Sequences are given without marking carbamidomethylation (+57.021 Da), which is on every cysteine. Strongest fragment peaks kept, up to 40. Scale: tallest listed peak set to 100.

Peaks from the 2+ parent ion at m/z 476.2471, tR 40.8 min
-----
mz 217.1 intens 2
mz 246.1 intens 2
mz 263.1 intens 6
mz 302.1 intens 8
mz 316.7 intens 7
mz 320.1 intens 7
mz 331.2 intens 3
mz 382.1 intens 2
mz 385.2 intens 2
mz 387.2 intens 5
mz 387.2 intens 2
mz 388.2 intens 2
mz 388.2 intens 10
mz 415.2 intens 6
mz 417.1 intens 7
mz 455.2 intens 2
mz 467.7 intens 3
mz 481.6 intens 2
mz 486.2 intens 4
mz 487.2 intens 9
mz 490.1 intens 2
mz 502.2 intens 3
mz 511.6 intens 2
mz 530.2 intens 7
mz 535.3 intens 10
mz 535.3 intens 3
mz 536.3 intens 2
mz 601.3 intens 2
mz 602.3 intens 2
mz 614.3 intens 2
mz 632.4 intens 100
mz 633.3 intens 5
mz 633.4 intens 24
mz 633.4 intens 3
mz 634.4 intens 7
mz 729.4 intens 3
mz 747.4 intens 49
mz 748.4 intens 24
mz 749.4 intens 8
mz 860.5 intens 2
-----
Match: GFDPFGLAK
Confidence: confident, 99%
Modified residues: none
Elemental formula: C46H66N10O12
Monoisotopic mass: 950.4862 Da
Protein: Chloroplast light-harvesting complex II protein (Lhcbm10, A8HPH1)
Position in protein: 173-181
Assignments: {"b_3-18": 302.1, "y_6^2+": 316.7, "b_3": 320.1, "y_3": 331.2, "y_4": 388.2, "b_4": 417.1, "y_5": 535.3, "y_6-18": 614.3, "y_6": 632.4, "y_6 M+1": 633.3, "y_7-18": 729.4, "y_7": 747.4, "y_7 M+1": 748.4}

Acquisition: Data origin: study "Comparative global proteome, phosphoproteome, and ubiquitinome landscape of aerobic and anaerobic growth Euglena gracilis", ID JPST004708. Sample species: Euglena gracilis. Recorded for this sample: strain: NIES-48; material: cells; treatment: anaerobic (sealed, dark, no shaking, 2 days); medium: nitrogen-free modified Cramer-Myers medium pH 3.5; extract: K-epsilon-GG ubiquitin remnant peptide enrichment; method: timsTOF HT, 60 min gradient, DDA. Enzyme used for proteolysis: trypsin. Fragment tolerance: 0.5 m/z.